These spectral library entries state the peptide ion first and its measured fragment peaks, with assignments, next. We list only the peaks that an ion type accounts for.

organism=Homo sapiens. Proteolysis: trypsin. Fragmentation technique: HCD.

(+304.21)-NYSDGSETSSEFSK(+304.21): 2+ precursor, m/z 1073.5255
120.081|5% Imm-F
305.215|31% whole tag
391.263|11% a1
419.259|64% b1
451.321|47% y1
538.353|62% y2
554.326|25% a2
582.321|33% b2
641.357|7% a3
669.353|25% b3
685.421|55% y3
767.355|7% b4-NH3
784.379|100% b4
814.463|20% y4
841.401|14% b5
900.436|8% a6
901.499|30% y5
928.432|25% b6
988.527|26% y6
1029.478|8% a7
1039.466|5% b7-H2O
1057.476|37% b7
1064.520|13% parent-H2O++
1071.570|4% y7-H2O
1089.574|31% y7
1140.513|8% b8-H2O
1158.523|19% b8
1218.613|10% y8
1227.542|8% b9-H2O
1245.556|12% b9
1304.585|5% a10
1314.575|9% b10-H2O
1332.581|10% b10
1344.661|7% y10-H2O
1362.670|45% y10
1433.633|6% a11
1443.620|8% b11-H2O
1461.628|24% b11
1477.698|9% y11
1564.729|15% y12
1608.691|11% b12
1695.724|8% b13
1727.789|6% y13
Confidence: firm